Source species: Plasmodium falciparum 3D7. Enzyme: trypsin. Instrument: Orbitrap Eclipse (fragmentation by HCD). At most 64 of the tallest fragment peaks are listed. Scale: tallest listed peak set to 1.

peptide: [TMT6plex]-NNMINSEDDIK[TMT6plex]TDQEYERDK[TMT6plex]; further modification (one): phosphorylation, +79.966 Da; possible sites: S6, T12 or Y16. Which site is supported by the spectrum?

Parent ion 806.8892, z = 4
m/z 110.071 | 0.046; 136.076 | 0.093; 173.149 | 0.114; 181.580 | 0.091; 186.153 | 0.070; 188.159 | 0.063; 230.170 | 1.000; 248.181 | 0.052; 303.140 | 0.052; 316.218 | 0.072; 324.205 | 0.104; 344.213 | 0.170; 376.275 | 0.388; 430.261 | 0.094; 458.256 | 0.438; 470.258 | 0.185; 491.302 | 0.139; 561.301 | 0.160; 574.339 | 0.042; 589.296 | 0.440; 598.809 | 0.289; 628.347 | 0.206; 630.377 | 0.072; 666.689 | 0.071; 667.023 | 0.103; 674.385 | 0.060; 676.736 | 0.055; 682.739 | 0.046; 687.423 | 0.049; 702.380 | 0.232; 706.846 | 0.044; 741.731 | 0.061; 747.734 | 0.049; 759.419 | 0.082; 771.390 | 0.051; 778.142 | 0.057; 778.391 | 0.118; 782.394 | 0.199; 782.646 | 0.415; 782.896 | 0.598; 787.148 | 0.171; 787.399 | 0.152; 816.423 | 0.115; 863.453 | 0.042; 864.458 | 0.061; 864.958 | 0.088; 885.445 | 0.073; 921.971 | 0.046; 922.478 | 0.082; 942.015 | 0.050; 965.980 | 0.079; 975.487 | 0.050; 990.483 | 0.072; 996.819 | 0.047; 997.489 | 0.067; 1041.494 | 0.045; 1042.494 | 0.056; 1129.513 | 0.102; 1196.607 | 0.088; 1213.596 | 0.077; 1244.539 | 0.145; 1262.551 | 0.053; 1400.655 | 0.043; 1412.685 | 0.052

The site is S6: [TMT6plex]-NNMINS[Phospho]EDDIK[TMT6plex]TDQEYERDK[TMT6plex]. Placement on S6 fits y11³⁺ at 628.347, y12³⁺ at 666.689 and y9 at 1412.685; placement on T12 does not. The ions y5²⁺ at 470.258, y7²⁺ at 598.809 and y11³⁺ at 628.347 fit S6 and not Y16.

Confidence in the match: very strong, 99%
Assigned peaks: 376.28 (y1), 491.30 (y2), 324.21 (y3²⁺), 470.26 (y5²⁺), 1196.61 (y7), 598.81 (y7²⁺), 1412.69 (y9), 706.85 (y9²⁺), 942.02 (y11²⁺), 628.35 (y11³⁺), 666.69 (y12³⁺), 344.21 (b1), 458.26 (b2), 589.30 (b3), 702.38 (b4), 816.42 (b5), 630.38 (y3-NH3), 759.42 (y4-NH3), 922.48 (y5-NH3), 885.45 (b6-H3PO4), 1129.51 (b8-H3PO4), 1244.54 (b9-H3PO4), 965.98 (b13-H3PO4²⁺), 316.22 (a1), 430.26 (a2), 561.30 (a3), 674.39 (a4), 782.39 (parent-H3PO4⁴⁺), 574.34 (K[TMT6plex]TD internal), 687.42 (DIK[TMT6plex]T internal), 136.08 (immonium Y), 230.17 (intact tag), 667.02 (y12³⁺ isotope), 782.65 (parent-H3PO4⁴⁺ isotope), 782.90 (parent-H3PO4⁴⁺ 2nd isotope)